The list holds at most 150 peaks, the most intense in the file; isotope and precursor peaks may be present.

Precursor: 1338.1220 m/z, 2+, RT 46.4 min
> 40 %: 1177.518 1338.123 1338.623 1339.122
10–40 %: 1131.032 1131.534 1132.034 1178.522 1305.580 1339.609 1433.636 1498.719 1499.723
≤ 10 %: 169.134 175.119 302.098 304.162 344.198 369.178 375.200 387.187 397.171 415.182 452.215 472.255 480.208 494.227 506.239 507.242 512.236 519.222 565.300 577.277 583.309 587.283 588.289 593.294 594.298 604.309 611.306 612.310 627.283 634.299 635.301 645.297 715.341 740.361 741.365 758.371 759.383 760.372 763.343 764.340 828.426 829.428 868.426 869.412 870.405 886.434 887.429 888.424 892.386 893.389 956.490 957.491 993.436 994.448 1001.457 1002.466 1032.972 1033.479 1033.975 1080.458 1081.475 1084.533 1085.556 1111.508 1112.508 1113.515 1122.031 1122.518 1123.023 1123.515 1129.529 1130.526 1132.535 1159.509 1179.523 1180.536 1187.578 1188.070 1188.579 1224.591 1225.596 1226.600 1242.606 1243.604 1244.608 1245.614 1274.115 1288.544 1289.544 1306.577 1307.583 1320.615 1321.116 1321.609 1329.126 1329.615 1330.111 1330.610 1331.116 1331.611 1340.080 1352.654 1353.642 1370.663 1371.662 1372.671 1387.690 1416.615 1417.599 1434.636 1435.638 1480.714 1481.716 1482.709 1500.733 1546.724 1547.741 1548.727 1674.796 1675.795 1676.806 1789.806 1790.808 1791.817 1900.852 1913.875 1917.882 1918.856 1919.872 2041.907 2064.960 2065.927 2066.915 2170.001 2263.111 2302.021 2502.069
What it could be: {"EGDLPVFQDQIQQPSTEEGAMAER": 0.99}
Chemical formula: C112H175N31O43S; Calculated mass: 2674.2181 Da; Error: +4.2 ppm; Matched intensity: 90%; Bonds covered: 21 of 23; Protein match: Coiled-coil domain-containing protein 40 (CCDC40, Q4G0X9); Residues: 238-261; Observed mass: 2674.229 Da; Order not fixed by the main ion series: E1-D3
Explained peaks:
175.119,y1
304.162,y2
375.200,y3
506.239,y4
577.277,y5
634.299,y6
763.343,y7
892.386,y8
993.436,y9
1080.458,y10
1177.518,y11
1305.580,y12
1433.636,y13
1546.724,y14
1674.796,y15
1789.806,y16
1917.882,y17
1032.972,y18++
1131.032,y20++
1187.578,y21++
302.098,b3
415.182,b4
512.236,b5
611.306,b6
758.371,b7
886.434,b8
1001.457,b9
1129.529,b10
1242.606,b11
1370.663,b12
1498.719,b13
2170.001,b20
1159.509,y11-H2O
1288.544,y12-NH3
1416.615,y13-NH3
1900.852,y17-NH3
1122.031,y20-H2O++
1122.518,y20-NH3++
397.171,b4-H2O
494.227,b5-H2O
593.294,b6-H2O
740.361,b7-H2O
868.426,b8-H2O
869.412,b8-NH3
1111.508,b10-H2O
1224.591,b11-H2O
1352.654,b12-H2O
1353.642,b12-NH3
1480.714,b13-H2O
387.187,a4
583.309,a6
1329.126,prec-H2O++
1329.615,prec-NH3++
1338.123,prec++
344.198,int. PVF
472.255,int. PVFQ
519.222,int. FQDQ
587.283,int. PVFQD
715.341,int. PVFQDQ
507.242,y4 isotope
588.289,int. PVFQD isotope
594.298,b6-H2O isotope
612.310,b6 isotope
635.301,y6 isotope
741.365,b7-H2O isotope
764.340,y7 isotope
893.389,y8 isotope
994.448,y9 isotope
1002.466,b9 isotope
1033.479,y18++ isotope
1033.975,y18++ 2nd isotope
1112.508,b10-H2O isotope
1113.515,b10-H2O 2nd isotope
1123.023,y20-NH3++ isotope
1123.515,y20-NH3++ 2nd isotope
1130.526,b10 isotope
1131.534,y20++ isotope
1132.034,y20++ 2nd isotope
1132.535,y20++ 3rd isotope
1178.522,y11 isotope
1179.523,y11 2nd isotope
1180.536,y11 3rd isotope
1188.070,y21++ isotope
1188.579,y21++ 2nd isotope
1225.596,b11-H2O isotope
1226.600,b11-H2O 2nd isotope
1243.604,b11 isotope
1244.608,b11 2nd isotope
1245.614,b11 3rd isotope
1289.544,y12-NH3 isotope
1306.577,y12 isotope
1307.583,y12 2nd isotope
1330.111,prec-NH3++ isotope
1330.610,prec-NH3++ 2nd isotope
1331.116,prec-NH3++ 3rd isotope
1338.623,prec++ isotope
1339.122,prec++ 2nd isotope
1371.662,b12 isotope
1372.671,b12 2nd isotope
1434.636,y13 isotope
1435.638,y13 2nd isotope
1481.716,b13-H2O isotope
1482.709,b13-H2O 2nd isotope
1499.723,b13 isotope
1500.733,b13 2nd isotope
1547.741,y14 isotope
1675.795,y15 isotope
1676.806,y15 2nd isotope
1790.808,y16 isotope
1791.817,y16 2nd isotope

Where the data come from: Biological source: Homo sapiens. Peptides were generated by digestion with trypsin. Dissociation method: HCD.